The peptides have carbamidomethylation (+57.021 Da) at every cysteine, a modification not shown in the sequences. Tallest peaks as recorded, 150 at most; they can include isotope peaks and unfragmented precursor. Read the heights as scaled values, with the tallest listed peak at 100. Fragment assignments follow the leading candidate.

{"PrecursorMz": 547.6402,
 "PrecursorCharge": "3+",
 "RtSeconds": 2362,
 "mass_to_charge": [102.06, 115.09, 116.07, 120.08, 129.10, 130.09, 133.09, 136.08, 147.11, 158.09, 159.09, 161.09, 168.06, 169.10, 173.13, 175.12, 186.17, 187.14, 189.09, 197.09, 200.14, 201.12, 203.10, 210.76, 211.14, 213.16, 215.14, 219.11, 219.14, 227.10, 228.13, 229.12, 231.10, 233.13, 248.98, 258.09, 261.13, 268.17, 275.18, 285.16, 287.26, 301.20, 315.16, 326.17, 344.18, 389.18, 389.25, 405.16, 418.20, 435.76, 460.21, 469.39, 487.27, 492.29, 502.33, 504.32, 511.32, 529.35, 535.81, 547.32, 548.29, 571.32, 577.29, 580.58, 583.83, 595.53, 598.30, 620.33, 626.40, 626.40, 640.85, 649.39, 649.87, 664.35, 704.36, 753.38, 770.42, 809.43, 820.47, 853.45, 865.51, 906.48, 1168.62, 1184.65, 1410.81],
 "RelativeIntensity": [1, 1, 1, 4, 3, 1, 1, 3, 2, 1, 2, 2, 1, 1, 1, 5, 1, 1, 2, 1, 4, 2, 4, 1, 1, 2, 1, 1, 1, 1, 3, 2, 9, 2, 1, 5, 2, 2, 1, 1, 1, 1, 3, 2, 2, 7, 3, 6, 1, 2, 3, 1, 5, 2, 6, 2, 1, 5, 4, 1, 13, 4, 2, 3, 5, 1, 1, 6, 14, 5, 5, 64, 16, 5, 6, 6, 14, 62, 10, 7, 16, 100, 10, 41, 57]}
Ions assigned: [(175.12, "y1"), (487.27, "y5"), (435.76, "y8 2+"), (492.29, "y9 2+"), (535.81, "y10 2+"), (1184.65, "y11"), (1410.81, "y13"), (770.42, "y14 2+"), (231.10, "b2"), (344.18, "b3"), (571.32, "b5"), (158.09, "y1-NH3"), (853.45, "y8-NH3"), (583.83, "y11-H2O 2+"), (640.85, "y12-NH3 2+"), (326.17, "b3-H2O"), (203.10, "a2"), (315.16, "int(INS)"), (102.06, "imm(E)")]
Sequence: TELINSLLNRPAGSR [confident, 99%]
Mods: none | Molecular formula: C69H121N23O23 | Calculated mass: 1639.9006 Da | Intensity explained: 28% | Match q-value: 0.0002 | Protein match: AIG1-type G domain-containing protein (CHLRE_17g734300v5, A0A2K3CR90) | Location: 293-307 | Residues the ladder does not order: L8-R10, P11-S14

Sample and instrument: Derived from Chlamydomonas reinhardtii. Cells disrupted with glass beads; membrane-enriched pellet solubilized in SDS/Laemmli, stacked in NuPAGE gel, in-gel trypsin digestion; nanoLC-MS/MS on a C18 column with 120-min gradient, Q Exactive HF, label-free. The sample: material: cells, membrane-enriched pellet; treatment: UV-B; time: 16 h; medium: High Salt Medium. Cleaved with trypsin. Acquisition was done on Q Exactive HF.